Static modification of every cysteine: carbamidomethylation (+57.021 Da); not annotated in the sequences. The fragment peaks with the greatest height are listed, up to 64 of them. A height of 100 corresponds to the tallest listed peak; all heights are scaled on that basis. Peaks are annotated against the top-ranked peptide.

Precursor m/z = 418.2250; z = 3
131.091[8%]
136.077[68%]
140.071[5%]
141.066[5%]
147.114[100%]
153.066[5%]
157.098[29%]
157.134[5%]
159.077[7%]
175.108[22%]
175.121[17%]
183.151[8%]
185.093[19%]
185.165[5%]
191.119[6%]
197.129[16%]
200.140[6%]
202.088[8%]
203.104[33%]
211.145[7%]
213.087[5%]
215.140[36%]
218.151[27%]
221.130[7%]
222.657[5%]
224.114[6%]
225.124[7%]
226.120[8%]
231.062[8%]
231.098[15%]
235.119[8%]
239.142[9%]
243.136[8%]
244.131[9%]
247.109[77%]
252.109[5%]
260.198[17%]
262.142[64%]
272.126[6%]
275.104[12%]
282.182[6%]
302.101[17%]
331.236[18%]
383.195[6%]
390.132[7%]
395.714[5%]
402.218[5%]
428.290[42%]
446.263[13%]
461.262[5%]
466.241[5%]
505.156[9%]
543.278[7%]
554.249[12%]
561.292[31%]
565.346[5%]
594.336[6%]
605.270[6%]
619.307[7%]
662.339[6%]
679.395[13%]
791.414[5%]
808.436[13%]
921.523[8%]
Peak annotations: y1 +K (147.114), y2 +A (218.151), y3 +L (331.236), y4 +P (428.290), y5 +H (565.346), y6 +N (679.395), y7 +E (808.436), y8 +L (921.523), y8++ (461.262), b2 +TT (203.104), y2-H2O (200.140), y7-NH3 (791.414), y7-H2O++ (395.714), b2-H2O (185.093), a2 (175.108), PLA internal (282.182)
Match: TTELENHPLAK, probability 0.99
Modifications: none; Precursor mass error: +5.8 ppm; Share of listed intensity explained: 34%; Bonds covered: 9 of 10; Precursor neutral mass: 1251.653 Da; Stretches of unproven order: none

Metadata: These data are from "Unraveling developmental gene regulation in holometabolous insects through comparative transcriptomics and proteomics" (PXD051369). Organism(s): Bombyx mori. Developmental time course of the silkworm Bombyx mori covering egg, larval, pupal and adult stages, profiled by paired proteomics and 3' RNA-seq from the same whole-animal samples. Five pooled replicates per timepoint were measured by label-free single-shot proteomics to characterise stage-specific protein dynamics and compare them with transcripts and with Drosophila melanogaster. The sample: material: whole animal; time: egg, freshly laid (white); stage: egg. Digestion was done with trypsin. Fragmentation by HCD; spectra measured on Orbitrap Exploris 480.